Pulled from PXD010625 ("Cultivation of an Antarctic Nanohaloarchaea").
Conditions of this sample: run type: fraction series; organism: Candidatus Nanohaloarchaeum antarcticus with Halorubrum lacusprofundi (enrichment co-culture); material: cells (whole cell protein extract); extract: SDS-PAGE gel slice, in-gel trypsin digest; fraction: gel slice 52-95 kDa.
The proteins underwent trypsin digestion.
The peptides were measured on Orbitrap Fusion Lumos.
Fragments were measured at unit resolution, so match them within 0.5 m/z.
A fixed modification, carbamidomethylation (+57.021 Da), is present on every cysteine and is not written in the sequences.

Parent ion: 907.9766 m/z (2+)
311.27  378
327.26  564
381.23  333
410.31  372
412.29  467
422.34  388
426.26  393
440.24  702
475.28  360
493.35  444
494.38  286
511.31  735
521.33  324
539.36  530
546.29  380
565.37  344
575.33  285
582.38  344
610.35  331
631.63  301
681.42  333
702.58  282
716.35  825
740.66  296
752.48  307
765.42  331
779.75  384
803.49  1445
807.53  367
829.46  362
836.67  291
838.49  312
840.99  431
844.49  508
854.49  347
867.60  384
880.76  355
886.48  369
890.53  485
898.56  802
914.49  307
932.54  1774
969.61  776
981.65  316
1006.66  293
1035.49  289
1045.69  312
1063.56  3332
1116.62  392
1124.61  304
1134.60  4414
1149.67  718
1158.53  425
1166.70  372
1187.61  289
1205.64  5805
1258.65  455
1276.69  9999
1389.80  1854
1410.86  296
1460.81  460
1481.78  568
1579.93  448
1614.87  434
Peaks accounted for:
| m/z | ion |
|---|---|
| 327.26 | a4 |
| 426.26 | b5 |
| 475.28 | y5 |
| 511.31 | a6 |
| 521.33 | b6-18 |
| 539.36 | b6 |
| 546.29 | y6 |
| 582.38 | a7 |
| 610.35 | b7 |
| 681.42 | b8 |
| 716.35 | y8 |
| 752.48 | b9 |
| 803.49 | y9 |
| 898.56 | precursor-18^2 |
| 914.49 | y10-18 |
| 932.54 | y10 |
| 1063.56 | y11 |
| 1116.62 | y12-18 |
| 1134.60 | y12 |
| 1187.61 | y13-18 |
| 1205.64 | y13 |
| 1258.65 | y14-18 |
| 1276.69 | y14 |
| 1389.80 | y15 |
| 1460.81 | y16 |
| 1614.87 | y18 |
Proposed sequence: VTGPAIAAAMESGLASGGVR (secure)
Formula: C76H131N23O26S; Monoisotopic mass: 1813.9356 Da; Explained intensity: 71%; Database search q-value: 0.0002; Neutral mass: 1813.939 Da; Order taken from the database: V1-T2, G3-P4, G13-L14, S16-R20